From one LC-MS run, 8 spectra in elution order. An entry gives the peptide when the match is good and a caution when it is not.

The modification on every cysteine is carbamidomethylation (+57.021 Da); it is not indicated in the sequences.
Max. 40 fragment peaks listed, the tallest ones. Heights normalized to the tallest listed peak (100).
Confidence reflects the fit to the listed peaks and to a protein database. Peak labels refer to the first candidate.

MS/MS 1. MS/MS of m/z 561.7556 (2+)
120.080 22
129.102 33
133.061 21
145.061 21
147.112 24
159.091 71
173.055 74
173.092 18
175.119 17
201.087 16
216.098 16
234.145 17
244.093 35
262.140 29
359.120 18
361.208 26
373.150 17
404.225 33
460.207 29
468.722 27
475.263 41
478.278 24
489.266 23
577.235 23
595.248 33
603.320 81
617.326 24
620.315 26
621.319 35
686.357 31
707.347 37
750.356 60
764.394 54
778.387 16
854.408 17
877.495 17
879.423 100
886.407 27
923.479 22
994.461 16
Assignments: 175.119: y1, 404.225: y4, 475.263: y5, 603.320: y6, 750.356: y7, 468.722: y8 2+, 373.150: b3, 686.357: y7-CH4SO, 460.207: y8-NH3 2+, 159.091: imm W
ID: DAWM(ox)QAGTAR (high, 90%)
Mods: oxidation on M4 | Theoretical neutral mass: 1121.4924 Da | Bond coverage: 6 of 9 | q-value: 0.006

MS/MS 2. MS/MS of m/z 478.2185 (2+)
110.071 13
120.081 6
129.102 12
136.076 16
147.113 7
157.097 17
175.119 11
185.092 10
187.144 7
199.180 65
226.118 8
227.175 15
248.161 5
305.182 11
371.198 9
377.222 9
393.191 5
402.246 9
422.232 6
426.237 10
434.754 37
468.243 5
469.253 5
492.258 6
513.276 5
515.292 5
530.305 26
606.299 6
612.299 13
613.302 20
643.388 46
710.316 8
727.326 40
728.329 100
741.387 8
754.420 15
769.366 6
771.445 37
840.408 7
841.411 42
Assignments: 175.119: y1, 393.191: y3, 492.258: y4, 606.299: y5, 769.366: y6, 136.076: imm Y
ID: ADYNVSMR (high, 90%)
Mods: none | Theoretical neutral mass: 954.4229 Da | Bond coverage: 5 of 7 | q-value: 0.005

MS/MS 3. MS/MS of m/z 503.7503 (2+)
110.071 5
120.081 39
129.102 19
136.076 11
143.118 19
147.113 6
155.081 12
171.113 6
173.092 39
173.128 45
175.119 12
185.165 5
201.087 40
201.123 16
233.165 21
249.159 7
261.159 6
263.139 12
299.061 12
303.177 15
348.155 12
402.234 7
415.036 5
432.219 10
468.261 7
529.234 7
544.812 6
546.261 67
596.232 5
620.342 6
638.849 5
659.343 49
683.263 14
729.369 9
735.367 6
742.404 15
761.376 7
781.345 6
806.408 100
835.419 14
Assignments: 175.119: y1, 303.177: y2, 432.219: y3, 546.261: y4, 659.343: y5, 806.408: y6, 201.087: b2, 348.155: b3, 529.234: y4-NH3, 173.092: a2, 233.165: internal FL-CO, 261.159: internal FL, 120.081: imm F
ID: AEFLNEQR (very high, 98%)
Mods: none | Theoretical neutral mass: 1005.4880 Da | Bond coverage: 6 of 7 | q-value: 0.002

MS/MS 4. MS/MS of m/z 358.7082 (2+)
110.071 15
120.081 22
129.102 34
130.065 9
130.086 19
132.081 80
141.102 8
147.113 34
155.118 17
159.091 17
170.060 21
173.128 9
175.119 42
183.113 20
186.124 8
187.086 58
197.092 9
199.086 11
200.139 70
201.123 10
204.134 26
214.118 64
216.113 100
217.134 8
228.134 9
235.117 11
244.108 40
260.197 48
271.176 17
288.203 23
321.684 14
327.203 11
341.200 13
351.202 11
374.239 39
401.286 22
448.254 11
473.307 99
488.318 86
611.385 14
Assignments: 147.113: y1, 204.134: y2, 374.239: y4, 473.307: y5, 244.108: b2, 129.102: y1-H2O, 130.086: y1-NH3, 186.124: y2-H2O, 216.113: a2, 214.118: internal GVG, 228.134: internal GIG, 327.203: internal GVGI, 159.091: imm W
ID: WGVGIGK (low, 60%); alternatively anything else (low, 40%)

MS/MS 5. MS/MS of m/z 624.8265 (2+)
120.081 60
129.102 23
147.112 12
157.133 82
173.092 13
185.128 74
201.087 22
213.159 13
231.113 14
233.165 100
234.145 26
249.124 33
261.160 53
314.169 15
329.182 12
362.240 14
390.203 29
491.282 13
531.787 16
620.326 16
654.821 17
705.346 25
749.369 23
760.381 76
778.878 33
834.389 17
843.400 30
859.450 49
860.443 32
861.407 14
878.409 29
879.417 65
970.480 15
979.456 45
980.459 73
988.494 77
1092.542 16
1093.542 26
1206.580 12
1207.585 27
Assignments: 147.112: y1, 760.381: y7, 859.450: y8, 988.494: y9, 261.160: b2, 390.203: b3, 129.102: y1-H2O, 329.182: y3-H2O, 970.480: y9-H2O, 233.165: a2, 120.081: imm F
ID: FLEVGQEVEAK (high, 90%)
Mods: none | Theoretical neutral mass: 1247.6398 Da | Bond coverage: 4 of 10 | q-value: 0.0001
Apparently also in the isolation window: IAEFTTNLTEEEEKSK, charge 3, m/z 623.64; its peaks: 185.128: b2, 234.145: y2, 314.169: b3, 362.240: y3, 491.282: y4, 620.326: y5, 749.369: y6, 878.409: y7, 979.456: y8, 1092.542: y9, 1206.580: y10

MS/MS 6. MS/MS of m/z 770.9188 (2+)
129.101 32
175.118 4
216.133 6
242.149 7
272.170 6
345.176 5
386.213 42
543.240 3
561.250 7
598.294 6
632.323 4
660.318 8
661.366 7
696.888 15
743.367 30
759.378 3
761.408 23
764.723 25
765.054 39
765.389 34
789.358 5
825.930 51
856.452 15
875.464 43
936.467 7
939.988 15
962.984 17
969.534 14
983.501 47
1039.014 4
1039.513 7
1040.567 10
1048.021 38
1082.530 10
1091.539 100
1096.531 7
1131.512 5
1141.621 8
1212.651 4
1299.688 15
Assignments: 175.118: y1, 743.367: y6, 856.452: y7, 969.534: y8, 1040.567: y9, 1141.621: y10, 1212.651: y11, 1299.688: y12, 242.149: b2
ID: LQSATALLPEDVQR (high, 90%)
Mods: none | Theoretical neutral mass: 1539.8257 Da | Bond coverage: 8 of 13 | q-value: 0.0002
Apparently also in the isolation window: KSESEVEEAAAIIAQRPDNPR, charge 3, m/z 770.73; its peaks: 216.133: b2, 272.170: y2, 345.176: b3, 386.213: y3, 561.250: b5, 598.294: y5, 660.318: b6, 789.358: b7, 1131.512: b11

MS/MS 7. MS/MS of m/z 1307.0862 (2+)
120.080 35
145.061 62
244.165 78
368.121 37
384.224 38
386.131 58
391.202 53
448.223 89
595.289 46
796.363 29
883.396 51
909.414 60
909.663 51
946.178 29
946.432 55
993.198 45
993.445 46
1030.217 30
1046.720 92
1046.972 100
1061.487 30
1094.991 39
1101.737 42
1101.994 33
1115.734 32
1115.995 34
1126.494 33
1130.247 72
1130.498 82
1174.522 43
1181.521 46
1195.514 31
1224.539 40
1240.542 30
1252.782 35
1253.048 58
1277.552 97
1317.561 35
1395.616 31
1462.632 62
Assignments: 244.165: y2, 1277.552: y11, 1462.632: y13
ID: GAEPYAYTANLGQPDEDDYDAIPK (low, 60%); alternatively anything else (low, 40%)

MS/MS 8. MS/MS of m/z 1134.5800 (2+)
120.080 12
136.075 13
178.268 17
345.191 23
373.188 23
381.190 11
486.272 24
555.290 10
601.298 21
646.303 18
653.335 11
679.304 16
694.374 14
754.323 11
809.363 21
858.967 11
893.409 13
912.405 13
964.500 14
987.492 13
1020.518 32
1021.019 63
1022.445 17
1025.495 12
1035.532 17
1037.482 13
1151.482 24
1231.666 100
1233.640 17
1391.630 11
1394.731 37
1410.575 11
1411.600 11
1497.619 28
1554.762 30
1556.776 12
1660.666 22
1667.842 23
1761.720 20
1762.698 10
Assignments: 694.374: y6, 964.500: y9, 1231.666: y12, 1394.731: y13, 1554.762: y14, 1667.842: y15, 1020.518: y19 2+, 601.298: b6, 1037.482: b9, 373.188: internal PAGF, 486.272: internal PAGFL, 646.303: internal PAGFLC, 120.080: imm F, 136.075: imm Y, 1021.019: y19 2+ M+1
ID: DIPAGFLCYPVAQAADITAFK (high, 90%)
Mods: only the fixed ones | Theoretical neutral mass: 2267.1296 Da | Bond coverage: 7 of 20 | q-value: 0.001

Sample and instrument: Enzymatic digestion was performed using trypsin. Precursors were fragmented using HCD; instrument: LTQ Orbitrap.